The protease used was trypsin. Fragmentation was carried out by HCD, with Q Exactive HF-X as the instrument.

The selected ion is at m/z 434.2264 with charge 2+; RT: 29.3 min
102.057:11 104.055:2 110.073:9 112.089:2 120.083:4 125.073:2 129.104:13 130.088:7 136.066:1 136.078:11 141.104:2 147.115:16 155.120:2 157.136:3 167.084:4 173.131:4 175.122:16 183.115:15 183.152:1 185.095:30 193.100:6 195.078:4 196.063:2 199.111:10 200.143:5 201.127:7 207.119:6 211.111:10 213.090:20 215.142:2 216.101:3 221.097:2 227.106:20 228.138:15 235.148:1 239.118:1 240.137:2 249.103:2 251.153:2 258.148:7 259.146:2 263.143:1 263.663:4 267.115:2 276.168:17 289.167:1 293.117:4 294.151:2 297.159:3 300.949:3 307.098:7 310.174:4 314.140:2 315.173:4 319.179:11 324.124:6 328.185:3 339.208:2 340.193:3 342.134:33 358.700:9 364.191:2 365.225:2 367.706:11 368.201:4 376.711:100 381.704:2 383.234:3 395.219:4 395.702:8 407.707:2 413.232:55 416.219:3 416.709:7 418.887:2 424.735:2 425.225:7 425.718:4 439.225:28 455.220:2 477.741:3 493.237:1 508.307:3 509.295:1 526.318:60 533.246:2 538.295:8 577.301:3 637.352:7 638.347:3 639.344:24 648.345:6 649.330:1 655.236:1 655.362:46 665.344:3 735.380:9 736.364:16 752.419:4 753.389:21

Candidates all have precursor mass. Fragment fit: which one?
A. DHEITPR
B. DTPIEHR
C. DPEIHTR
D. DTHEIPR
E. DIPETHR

Answer C: DPEIHTR.

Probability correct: 0.99
Peak annotations: imm(E) (102.057); imm(H) (110.073); imm(R-NH3) (112.089); y1 (175.122); a2 (185.095); b2-H2O (195.078); PE-CO internal (199.111); b2 (213.090); PE internal (227.106); HT internal (239.118); IH internal (251.153); y2-NH3 (259.146); y4++ (263.663); y2 (276.168); a3 (314.140); y5-H2O++ (319.179); b3-H2O (324.124); y5++ (328.185); PEI internal (340.193); b3 (342.134); y6-H2O++ (367.706); y6-NH3++ (368.201); y6++ (376.711); y3-H2O (395.219); y3 (413.232); parent-H2O++ (425.225); b4 (455.220); y4-H2O (508.307); y4-NH3 (509.295); y4 (526.318); y5-H2O (637.352); y5 (655.362); y6 (752.419)